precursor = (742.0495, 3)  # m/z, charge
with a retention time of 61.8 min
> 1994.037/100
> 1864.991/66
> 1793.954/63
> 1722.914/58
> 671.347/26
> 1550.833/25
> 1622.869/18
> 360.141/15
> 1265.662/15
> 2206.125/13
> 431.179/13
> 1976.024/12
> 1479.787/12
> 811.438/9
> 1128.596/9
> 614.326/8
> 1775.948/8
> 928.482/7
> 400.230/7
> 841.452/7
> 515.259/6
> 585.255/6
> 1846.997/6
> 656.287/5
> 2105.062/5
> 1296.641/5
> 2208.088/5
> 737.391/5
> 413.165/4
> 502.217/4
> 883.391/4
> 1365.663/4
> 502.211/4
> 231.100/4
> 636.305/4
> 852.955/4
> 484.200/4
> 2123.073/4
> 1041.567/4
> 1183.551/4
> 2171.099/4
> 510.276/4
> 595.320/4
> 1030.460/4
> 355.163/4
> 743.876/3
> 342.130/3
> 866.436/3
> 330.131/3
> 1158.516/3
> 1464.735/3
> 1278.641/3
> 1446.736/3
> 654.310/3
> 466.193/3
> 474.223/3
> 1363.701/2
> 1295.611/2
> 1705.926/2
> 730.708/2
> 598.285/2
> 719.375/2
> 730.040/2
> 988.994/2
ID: TEEAATAATLHSLSVAGVDQPR
Certainty: 0.99
Next best: none
Molecular formula: C93H154N28O35; Intensity explained: 84%; Bond coverage: 17 of 21; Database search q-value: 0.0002; Protein: Minor capsid protein (A0A6M4B9U3); Precursor neutral mass: 2223.127 Da; Stretches of unproven order: T9-L10, V15-A16, Q20-R22
What each peak is: {"231.100": "b2", "330.131": "internal EEA", "342.130": "b3-18", "360.141": "b3", "400.230": "y3", "413.165": "b4-18", "431.179": "b4", "474.223": "a5", "484.200": "b5-18", "502.217": "b5", "515.259": "y4", "585.255": "b6-18", "614.326": "y5", "656.287": "b7-18", "671.347": "y6", "811.438": "y16^2", "841.452": "y8", "852.955": "y17-18^2", "928.482": "y9", "988.994": "y20-17^2", "1041.567": "y10", "1128.596": "y11", "1183.551": "b12", "1265.662": "y12", "1278.641": "b13-18", "1296.641": "b13", "1365.663": "b14-18", "1464.735": "b15-18", "1479.787": "y14", "1550.833": "y15", "1722.914": "y17", "1775.948": "y18-18", "1793.954": "y18", "1846.997": "y19-18", "1864.991": "y19", "1976.024": "y20-18", "1994.037": "y20", "2105.062": "y21-18", "2123.073": "y21"}

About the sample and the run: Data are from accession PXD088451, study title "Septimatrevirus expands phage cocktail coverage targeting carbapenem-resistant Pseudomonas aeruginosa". Protein digestion was performed with trypsin. These spectra were measured on timsTOF HT.